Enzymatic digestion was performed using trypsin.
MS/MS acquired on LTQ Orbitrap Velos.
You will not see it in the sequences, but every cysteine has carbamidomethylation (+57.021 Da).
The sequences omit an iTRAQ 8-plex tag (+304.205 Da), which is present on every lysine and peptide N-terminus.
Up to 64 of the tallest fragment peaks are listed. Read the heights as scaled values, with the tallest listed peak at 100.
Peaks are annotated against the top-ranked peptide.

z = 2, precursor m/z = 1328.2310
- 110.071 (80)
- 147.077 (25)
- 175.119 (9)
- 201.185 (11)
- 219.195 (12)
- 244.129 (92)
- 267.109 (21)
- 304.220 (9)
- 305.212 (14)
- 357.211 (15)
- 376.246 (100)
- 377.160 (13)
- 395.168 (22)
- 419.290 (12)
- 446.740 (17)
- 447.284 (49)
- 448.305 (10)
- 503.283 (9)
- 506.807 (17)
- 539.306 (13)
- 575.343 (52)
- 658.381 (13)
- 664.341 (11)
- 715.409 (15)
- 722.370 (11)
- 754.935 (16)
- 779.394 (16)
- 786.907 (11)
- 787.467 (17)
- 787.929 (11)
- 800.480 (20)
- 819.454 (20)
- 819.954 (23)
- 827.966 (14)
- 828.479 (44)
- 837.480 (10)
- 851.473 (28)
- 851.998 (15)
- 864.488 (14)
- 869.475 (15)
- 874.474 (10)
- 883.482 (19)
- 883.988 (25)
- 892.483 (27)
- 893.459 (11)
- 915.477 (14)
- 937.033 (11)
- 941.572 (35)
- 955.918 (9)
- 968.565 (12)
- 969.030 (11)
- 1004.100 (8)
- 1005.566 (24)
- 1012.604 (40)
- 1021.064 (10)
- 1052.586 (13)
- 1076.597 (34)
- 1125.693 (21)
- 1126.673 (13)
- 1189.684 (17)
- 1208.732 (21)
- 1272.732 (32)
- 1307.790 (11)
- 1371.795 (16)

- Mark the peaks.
  immonium H (110.07); y1 (147.08); y2 (244.13); internal HE (267.11); tag ion (305.21); y3 (357.21); b1 (376.25); internal HEQ (395.17); a2 (419.29); b2 (447.28); y5-18 (539.31); b3 (575.34); b4-64 (658.38); b4 (722.37); b5 (779.39); b6-64 (828.48); a6 (864.49); b6-18 (874.47); b6 (892.48); b14^2 (915.48); b7-64 (941.57); b7 (1005.57); b8-64 (1012.60); b8 (1076.60); b9-64 (1125.69); b9 (1189.68); b11-64 (1371.80)

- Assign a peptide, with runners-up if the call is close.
  AAQM(+15.99)GILALM(+15.99)VHEQLGVSLLPQ - secure, 99%